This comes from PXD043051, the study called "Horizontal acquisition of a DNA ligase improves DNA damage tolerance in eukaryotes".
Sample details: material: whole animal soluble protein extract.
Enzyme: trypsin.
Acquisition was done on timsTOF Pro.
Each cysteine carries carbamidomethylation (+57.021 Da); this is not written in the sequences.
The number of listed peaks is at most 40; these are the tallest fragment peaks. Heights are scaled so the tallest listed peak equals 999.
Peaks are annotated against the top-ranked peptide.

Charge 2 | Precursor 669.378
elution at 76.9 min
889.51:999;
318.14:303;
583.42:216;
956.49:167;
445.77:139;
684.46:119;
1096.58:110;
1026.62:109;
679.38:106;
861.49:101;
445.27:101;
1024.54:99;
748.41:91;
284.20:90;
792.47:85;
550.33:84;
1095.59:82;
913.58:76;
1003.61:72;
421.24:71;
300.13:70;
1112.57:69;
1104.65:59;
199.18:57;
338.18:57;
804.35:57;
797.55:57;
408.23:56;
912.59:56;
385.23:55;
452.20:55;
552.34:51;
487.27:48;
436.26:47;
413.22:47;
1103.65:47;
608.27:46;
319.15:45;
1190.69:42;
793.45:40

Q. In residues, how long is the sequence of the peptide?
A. The peptide has 11 residues.

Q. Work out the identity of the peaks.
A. 338.18 [y2 +YR], 550.33 [y4 +LV], 679.38 [y5 +E], 792.47 [y6 +I], 889.51 [y7 +P], 445.27 [y7 2+], 1103.65 [y9 +TL], 1190.69 [y10 +S], 436.26 [y7-H2O 2+], 318.14 [b3-H2O], 552.34 [int(PIELV)], 1104.65 [y9 isotope]

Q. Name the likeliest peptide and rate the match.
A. {"FSTLPIELVYR": "95%"}

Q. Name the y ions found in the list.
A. y2, y4, y5, y6, y7, y9 and y10.

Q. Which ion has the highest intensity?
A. Ion: y7. m/z: 889.51. Corresponds to the last 7 residues (PIELVYR), charge 1+.